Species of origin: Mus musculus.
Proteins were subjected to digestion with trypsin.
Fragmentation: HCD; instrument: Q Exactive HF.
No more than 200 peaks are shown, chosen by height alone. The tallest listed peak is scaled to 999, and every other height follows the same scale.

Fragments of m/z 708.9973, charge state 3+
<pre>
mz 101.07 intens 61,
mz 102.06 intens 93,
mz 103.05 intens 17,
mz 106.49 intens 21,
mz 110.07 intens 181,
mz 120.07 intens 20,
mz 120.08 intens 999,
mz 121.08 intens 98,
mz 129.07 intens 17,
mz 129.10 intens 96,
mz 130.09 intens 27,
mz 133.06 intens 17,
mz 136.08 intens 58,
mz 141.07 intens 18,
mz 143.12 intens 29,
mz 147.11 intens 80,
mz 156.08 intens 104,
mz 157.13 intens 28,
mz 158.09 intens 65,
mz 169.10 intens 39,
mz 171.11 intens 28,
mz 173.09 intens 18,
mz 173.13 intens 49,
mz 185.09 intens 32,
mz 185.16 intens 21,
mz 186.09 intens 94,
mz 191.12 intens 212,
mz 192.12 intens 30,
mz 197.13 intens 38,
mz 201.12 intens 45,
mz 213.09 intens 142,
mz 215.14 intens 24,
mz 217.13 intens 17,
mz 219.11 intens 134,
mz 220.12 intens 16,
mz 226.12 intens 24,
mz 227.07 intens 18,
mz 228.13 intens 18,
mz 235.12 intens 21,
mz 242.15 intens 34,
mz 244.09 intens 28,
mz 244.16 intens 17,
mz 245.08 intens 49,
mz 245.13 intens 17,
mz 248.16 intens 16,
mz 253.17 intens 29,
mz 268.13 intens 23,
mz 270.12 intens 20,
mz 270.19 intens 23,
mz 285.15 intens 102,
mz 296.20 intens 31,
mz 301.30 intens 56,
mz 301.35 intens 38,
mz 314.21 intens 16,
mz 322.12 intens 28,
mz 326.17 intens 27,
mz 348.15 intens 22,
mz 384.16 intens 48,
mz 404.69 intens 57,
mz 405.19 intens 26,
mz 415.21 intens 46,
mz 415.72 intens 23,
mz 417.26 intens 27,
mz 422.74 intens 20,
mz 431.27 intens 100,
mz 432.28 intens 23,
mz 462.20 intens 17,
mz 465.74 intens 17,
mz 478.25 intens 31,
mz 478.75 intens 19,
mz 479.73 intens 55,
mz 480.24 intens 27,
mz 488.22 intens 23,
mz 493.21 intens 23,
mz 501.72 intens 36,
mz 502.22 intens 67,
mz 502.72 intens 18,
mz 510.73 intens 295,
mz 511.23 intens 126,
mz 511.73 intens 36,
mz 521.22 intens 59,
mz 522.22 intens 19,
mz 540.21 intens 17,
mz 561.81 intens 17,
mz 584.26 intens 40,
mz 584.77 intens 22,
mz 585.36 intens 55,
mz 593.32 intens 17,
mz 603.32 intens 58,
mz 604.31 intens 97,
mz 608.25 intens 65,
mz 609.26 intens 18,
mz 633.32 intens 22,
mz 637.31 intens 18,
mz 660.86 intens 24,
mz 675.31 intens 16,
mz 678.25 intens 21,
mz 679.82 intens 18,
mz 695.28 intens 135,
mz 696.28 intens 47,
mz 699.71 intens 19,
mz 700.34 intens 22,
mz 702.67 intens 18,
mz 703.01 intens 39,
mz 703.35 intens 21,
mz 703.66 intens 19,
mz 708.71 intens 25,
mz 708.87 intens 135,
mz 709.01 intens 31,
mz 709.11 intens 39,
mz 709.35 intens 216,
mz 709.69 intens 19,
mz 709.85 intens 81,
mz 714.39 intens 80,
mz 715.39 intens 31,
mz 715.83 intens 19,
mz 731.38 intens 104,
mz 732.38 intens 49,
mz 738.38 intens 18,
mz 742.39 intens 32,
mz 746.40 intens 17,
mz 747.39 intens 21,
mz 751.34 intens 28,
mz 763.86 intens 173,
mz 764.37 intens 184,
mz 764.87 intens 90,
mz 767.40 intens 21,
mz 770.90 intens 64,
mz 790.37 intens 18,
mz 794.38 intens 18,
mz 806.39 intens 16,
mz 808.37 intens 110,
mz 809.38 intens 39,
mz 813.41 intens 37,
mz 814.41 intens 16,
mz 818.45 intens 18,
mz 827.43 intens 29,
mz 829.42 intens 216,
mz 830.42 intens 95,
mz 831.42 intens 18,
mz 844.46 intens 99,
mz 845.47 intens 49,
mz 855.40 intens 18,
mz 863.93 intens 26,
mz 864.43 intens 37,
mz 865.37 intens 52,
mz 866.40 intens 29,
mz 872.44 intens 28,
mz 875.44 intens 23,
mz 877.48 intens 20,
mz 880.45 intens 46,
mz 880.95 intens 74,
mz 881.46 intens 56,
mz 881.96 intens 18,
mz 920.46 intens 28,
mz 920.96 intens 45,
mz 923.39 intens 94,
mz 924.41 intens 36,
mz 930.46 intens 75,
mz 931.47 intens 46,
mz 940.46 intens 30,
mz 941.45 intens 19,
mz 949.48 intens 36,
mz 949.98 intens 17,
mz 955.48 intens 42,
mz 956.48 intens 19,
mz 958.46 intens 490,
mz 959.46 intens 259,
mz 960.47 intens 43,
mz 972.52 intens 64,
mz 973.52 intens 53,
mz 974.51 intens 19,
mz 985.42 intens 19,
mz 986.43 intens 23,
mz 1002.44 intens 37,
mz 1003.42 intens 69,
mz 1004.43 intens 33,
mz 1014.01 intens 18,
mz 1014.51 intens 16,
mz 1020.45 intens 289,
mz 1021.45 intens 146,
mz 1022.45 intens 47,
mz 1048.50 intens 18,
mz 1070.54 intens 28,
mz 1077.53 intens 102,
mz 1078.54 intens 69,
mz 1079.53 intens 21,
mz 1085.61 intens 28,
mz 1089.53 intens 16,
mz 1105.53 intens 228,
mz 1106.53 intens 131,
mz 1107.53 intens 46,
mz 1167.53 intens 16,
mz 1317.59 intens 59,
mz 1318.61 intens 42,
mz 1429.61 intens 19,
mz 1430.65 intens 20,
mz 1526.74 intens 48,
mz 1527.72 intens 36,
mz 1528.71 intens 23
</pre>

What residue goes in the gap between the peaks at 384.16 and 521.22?
With a residue mass of 137.06, histidine (H) matches the gap of 137.06.

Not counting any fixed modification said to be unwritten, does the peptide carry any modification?
Modifications to report: none.

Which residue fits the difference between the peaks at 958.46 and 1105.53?
Difference 147.07, in line with phenylalanine (F) (residue mass 147.07).

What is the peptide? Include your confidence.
{"LRFPAEDEFPDLSSHNNH": "firm"}

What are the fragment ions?
y1 = 156.08, y2 = 270.12, y3 = 384.16, y4 = 521.22, y5 = 608.25, y6 = 695.28, y6^2 = 348.15, y7 = 808.37, y7^2 = 404.69, y8 = 923.39, y8^2 = 462.20, y9 = 1020.45, y9^2 = 510.73, y10 = 1167.53, y10^2 = 584.26, b2 = 270.19, b3 = 417.26, b5 = 585.36, b6 = 714.39, b7 = 829.42, b7^2 = 415.21, b8 = 958.46, b8^2 = 479.73, b9 = 1105.53, b11 = 1317.59, y6-NH3 = 678.25, y7-H2O = 790.37, y9-H2O = 1002.44, y9-NH3 = 1003.42, y9-H2O^2 = 501.72, y9-NH3^2 = 502.22, b2-NH3 = 253.17, b8-H2O = 940.46, a8 = 930.46, a9 = 1077.53, PA internal = 169.10, LS-CO internal = 173.13, PD-CO internal = 185.09, LS internal = 201.12, PD internal = 213.09, FP-CO internal = 217.13, ED-H2O internal = 227.07, ED internal = 245.08, FP internal = 245.13, PDL internal = 326.17, imm(E) = 102.06, imm(H) = 110.07, imm(F) = 120.08, imm(F) isotope = 121.08, y7^2 isotope = 405.19, b7^2 isotope = 415.72, b8^2 isotope = 480.24, y9-NH3^2 isotope = 502.72, y9^2 isotope = 511.23, y9^2 2nd isotope = 511.73, y4 isotope = 522.22, y10^2 isotope = 584.77, y6 isotope = 696.28, b6 isotope = 715.39, y7 isotope = 809.38, b7 isotope = 830.42, b7 2nd isotope = 831.42, a8 isotope = 931.47, b8-H2O isotope = 941.45, b8 isotope = 959.46, b8 2nd isotope = 960.47, y9-NH3 isotope = 1004.43, y9 isotope = 1021.45, a9 isotope = 1078.54, b9 isotope = 1106.53, b9 2nd isotope = 1107.53

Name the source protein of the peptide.
Creatine kinase B-type (Ckb, Q04447), residues 12 to 29.